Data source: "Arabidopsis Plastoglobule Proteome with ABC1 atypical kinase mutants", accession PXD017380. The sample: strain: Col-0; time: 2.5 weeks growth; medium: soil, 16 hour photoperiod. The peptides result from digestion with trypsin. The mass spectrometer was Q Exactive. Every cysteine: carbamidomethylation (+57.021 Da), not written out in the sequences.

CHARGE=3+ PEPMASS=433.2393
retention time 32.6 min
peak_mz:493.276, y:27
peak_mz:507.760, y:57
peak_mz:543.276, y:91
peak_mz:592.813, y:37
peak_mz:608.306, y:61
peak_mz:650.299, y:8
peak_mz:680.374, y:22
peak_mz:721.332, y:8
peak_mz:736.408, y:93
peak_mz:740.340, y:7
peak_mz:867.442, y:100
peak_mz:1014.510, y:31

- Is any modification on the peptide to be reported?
  No, there is none to report.

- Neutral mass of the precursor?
  1296.696 Da. Working: subtract the proton mass 1.00728 from the m/z, then multiply by 3.

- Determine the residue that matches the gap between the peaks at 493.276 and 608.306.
  The gap equals 115.030 and corresponds to aspartate (D), which has a residue mass of 115.027.

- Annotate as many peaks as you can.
  493.28 -> y4 | 608.31 -> y5 +D | 736.41 -> y6 +K | 867.44 -> y7 +M | 1014.51 -> y8 +F | 507.76 -> y8++ | 543.28 -> y9++ +A | 592.81 -> y10++ +V

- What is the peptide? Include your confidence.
  LVAFMKDFQAK
Confidence: 0.99
Other candidates: none in contention

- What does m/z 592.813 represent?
  m/z 592.813 is due to y10++, that is, the last 10 residues (VAFMKDFQAK), charge 2+.

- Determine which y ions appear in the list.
  y4, y5, y6, y7, y8, y9 and y10.

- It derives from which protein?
  Phosphoserine aminotransferase 1, chloroplastic (PSAT1, Q96255), residues 418 to 428 (shared; other genes: 2).